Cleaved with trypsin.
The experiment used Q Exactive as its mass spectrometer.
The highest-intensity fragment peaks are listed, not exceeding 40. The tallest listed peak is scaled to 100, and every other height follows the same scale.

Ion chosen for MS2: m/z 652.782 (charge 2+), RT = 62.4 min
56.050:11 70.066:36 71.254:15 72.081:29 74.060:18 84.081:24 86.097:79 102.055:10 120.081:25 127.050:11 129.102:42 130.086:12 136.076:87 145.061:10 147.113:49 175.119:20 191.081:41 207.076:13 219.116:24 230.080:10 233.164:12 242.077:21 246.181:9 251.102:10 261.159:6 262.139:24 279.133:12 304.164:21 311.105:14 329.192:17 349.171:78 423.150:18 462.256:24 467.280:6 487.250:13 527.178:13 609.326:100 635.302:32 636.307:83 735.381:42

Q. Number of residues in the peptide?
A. The peptide is 11 residues long.

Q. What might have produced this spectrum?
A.
1. (carb)-TDYM(ox)VGSYGPR, strong

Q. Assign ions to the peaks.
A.
- 70.066: immonium P
- 72.081: immonium V
- 74.060: immonium T
- 136.076: immonium Y
- 145.061: b1
- 175.119: y1
- 242.077: b2-H2O
- 329.192: y3
- 423.150: b3
- 636.307: y6
- 735.381: y7

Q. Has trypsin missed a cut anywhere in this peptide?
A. None were missed.